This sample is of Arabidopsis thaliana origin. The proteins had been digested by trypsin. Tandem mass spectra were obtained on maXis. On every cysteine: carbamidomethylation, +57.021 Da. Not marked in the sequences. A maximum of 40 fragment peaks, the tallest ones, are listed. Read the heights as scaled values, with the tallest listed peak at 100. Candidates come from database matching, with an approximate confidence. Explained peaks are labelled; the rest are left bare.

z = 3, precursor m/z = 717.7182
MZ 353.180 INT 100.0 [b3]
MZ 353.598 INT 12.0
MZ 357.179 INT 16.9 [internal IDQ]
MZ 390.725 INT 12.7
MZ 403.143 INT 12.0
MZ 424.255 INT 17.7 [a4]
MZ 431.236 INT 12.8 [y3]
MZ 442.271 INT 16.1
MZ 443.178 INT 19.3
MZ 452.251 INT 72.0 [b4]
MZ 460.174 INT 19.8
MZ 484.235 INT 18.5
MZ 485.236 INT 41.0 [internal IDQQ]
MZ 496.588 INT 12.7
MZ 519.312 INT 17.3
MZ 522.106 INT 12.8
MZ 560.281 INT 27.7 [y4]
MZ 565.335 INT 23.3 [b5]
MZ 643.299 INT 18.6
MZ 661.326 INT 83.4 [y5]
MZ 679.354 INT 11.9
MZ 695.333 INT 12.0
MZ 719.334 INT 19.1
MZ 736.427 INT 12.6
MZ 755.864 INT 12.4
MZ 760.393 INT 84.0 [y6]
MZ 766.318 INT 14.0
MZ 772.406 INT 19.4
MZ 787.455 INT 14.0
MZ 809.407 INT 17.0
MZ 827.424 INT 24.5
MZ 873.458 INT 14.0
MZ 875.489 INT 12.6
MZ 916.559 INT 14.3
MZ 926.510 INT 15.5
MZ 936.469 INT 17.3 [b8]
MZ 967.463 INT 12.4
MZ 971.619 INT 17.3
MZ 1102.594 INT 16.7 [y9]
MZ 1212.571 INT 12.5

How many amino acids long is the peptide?
Peptide length = 18 residues.

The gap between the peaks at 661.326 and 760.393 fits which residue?
A difference of 99.067 is observed; it matches valine (V), residue mass 99.068.

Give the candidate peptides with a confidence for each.
(pyro)-QLQVIDQQITQLVTEQQR 0.99